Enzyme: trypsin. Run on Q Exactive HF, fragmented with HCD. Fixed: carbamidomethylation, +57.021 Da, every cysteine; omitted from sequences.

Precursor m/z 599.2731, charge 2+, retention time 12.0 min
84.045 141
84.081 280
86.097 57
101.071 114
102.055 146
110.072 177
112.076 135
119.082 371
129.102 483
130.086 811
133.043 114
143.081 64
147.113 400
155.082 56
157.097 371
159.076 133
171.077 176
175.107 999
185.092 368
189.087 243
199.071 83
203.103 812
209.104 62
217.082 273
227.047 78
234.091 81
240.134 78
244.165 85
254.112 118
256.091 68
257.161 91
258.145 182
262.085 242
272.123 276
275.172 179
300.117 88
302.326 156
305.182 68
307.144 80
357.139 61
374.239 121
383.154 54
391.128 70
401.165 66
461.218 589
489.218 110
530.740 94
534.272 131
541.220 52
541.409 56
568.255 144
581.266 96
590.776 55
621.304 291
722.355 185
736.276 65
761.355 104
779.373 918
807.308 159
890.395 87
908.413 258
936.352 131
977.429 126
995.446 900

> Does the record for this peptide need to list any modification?
Negative.

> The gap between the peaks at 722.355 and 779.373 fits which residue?
Spacing 57.018 -> glycine (G), residue mass 57.021.

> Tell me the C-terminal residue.
Lysine (K).

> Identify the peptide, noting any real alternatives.
TTSEGTSCVQK
Chance of being right: 99%

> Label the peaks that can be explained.
a2 175.107, y7 779.373, y9 995.446, b2 203.103, y1-NH3 130.086, y1-H2O 129.102, y1 147.113, b2-H2O 185.092, y5 621.304, K-NH3 immonium 84.081, b3-H2O 272.123, int(SE) 217.082, y8 908.413, int(TS) 189.087, y6 722.355, y2-NH3 258.145, y2 275.172, int(TS-H2O) 171.077, E immonium 102.055, E-H2O immonium 84.045, int(GT) 159.076, y4 534.272, y9-H2O 977.429, y3 374.239, C(cam) immonium 133.043, Q immonium 101.071, y9-H2O²⁺ 489.218, y2-H2O 257.161, int(SE-H2O) 199.071, b4-H2O 401.165
Likely interfering peptide: TCEACDPGCK/2 at m/z 599.22, with b2 262.085, y2 307.144, b3 391.128, y4 461.218, y6 736.276, y7 807.308, y8 936.352